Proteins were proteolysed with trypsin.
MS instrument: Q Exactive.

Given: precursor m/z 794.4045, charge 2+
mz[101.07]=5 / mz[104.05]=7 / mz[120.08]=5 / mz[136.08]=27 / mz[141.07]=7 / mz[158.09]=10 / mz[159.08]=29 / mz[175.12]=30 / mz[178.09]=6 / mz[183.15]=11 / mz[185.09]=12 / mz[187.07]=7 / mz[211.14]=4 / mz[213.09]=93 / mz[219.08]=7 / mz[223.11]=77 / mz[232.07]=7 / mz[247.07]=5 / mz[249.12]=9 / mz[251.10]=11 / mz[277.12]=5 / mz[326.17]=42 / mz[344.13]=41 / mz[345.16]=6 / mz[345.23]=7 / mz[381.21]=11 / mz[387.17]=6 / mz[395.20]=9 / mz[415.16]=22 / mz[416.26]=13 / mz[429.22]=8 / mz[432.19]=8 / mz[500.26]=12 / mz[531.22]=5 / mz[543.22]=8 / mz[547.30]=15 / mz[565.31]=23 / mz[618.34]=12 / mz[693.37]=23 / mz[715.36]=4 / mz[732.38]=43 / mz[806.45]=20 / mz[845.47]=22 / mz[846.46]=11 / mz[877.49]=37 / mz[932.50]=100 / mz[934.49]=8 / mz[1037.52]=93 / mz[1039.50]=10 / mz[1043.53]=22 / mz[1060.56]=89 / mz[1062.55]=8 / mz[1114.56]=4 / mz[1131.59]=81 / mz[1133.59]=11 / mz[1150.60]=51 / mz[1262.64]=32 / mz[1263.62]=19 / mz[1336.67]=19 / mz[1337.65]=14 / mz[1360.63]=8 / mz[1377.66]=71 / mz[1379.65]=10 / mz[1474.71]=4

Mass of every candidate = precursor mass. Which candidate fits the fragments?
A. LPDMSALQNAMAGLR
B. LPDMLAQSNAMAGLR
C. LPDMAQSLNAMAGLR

(C)

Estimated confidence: secure, 99%
Interpreted peaks:
101.07: imm. Q
104.05: imm. M
158.09: y1-NH3
175.12: y1
183.15: a2
185.09: internal PD-CO
211.14: b2
213.09: internal PD
219.08: internal DM-CO
247.07: internal DM
326.17: b3
344.13: internal PDM
345.23: y3
415.16: internal PDMA
416.26: y4
543.22: internal PDMAQ
547.30: y5
618.34: y6
715.36: y7-NH3
732.38: y7
845.47: y8
932.50: y9
1043.53: y10-NH3
1060.56: y10
1114.56: y11-NH3
1131.59: y11
1262.64: y12
1360.63: y13-NH3
1377.66: y13
1474.71: y14